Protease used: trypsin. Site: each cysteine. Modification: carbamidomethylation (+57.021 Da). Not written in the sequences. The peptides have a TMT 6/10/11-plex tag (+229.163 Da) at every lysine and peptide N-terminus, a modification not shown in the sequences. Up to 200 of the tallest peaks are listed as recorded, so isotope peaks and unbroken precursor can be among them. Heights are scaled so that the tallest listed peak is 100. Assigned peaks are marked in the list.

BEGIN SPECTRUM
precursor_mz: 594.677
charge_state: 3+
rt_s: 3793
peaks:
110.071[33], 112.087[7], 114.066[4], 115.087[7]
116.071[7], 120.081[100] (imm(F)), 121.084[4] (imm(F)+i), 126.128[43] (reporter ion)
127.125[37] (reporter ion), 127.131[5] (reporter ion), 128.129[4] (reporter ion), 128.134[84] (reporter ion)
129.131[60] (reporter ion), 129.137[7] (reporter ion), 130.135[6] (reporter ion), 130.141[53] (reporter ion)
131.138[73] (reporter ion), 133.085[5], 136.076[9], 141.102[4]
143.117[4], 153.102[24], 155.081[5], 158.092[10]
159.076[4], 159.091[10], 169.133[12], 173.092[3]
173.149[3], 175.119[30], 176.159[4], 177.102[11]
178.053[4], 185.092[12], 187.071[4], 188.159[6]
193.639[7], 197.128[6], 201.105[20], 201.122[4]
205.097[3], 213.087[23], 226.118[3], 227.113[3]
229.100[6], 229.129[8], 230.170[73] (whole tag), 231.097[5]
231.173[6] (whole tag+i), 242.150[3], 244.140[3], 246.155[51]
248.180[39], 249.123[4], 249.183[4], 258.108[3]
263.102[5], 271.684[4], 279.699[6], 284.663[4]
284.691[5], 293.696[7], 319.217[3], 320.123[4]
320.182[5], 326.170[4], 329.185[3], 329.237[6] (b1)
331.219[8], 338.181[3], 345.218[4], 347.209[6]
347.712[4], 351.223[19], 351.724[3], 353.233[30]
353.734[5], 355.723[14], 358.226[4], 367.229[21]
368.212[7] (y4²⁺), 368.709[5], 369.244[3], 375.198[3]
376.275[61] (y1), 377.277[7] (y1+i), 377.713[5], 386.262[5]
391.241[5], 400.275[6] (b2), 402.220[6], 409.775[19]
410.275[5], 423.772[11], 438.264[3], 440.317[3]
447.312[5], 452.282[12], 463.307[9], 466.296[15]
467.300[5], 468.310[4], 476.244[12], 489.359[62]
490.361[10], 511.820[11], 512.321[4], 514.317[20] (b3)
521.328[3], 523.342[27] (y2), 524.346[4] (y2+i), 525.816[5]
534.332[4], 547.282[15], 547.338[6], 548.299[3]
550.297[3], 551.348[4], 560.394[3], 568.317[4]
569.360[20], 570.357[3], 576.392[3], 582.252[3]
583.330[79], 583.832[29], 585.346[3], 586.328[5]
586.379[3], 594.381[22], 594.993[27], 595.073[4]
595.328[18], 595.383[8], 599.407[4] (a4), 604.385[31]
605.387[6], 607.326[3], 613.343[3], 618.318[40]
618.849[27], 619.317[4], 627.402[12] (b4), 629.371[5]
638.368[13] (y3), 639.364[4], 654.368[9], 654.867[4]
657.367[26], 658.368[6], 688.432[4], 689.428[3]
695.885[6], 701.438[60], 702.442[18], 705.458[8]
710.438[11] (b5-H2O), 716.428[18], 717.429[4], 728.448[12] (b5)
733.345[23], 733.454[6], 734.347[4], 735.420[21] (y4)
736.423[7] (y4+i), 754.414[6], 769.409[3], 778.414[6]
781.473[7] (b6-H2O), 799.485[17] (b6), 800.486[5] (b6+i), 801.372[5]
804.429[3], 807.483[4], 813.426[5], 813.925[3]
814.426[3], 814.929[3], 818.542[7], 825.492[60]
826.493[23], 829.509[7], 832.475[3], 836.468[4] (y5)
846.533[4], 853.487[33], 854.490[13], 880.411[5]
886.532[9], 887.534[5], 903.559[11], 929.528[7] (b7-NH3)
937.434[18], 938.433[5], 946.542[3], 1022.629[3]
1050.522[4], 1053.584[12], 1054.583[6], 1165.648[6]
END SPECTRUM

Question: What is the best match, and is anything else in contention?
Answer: VANLTAFTPDFK, almost certain
Looks chimeric with: RVTFLGFDAATEAR, charge 3, m/z 594.99; its peaks: 175.119 y1; 246.155 y2; 375.198 y3; 476.244 y4; 547.282 y5; 618.318 y6; 733.345 y7; 733.454 b4; 846.533 b5; 880.411 y8; 903.559 b6; 937.434 y9; 1050.522 y10; 1165.648 b8